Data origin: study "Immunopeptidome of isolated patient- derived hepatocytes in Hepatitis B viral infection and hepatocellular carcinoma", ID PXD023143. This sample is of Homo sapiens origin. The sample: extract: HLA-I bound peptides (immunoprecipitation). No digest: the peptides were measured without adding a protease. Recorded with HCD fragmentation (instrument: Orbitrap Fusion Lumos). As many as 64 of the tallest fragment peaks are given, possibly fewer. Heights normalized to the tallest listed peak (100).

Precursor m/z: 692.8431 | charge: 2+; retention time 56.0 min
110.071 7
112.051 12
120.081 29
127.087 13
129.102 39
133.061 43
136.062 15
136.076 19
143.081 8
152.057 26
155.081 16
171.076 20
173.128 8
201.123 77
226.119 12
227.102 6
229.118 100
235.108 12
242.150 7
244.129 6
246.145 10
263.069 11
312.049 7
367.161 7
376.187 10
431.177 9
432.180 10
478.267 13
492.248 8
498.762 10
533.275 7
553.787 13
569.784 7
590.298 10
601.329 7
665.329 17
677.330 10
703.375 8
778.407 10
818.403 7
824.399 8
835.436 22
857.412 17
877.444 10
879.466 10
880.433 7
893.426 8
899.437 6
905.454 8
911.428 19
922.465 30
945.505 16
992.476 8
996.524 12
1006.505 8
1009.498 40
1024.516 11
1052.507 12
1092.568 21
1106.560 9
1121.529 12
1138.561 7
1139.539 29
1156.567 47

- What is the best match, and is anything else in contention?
  VEFSSGLKGM(ox)SLN - 0.99

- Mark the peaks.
  b2 at 229.118 | a2 at 201.123 | y11 at 1156.567 | y1 at 133.061 | y10 at 1009.498 | y9 at 922.465 | b11 at 1139.539 | Imm-F at 120.081 | y8 at 835.436 | y11-CH4SO at 1092.568 | y6 at 665.329 | y10-CH4SO at 945.505 | b11-H2O at 1121.529 | b10 at 1052.507 | FS internal at 235.108 | a10 at 1024.516 | b3 at 376.187 | y7 at 778.407 | y2 at 246.145 | y10-NH3 at 992.476 | y8-NH3 at 818.403 | y11-H2O++ at 569.784 | y6-CH4SO at 601.329 | y11-H2O at 1138.561

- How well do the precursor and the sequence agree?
  Compared with the calculated m/z (692.8425), the error amounts to +0.9 ppm.

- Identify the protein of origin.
  ATP synthase F(1) complex subunit alpha, mitochondrial (ATP5F1A, P25705), residues 96 to 108.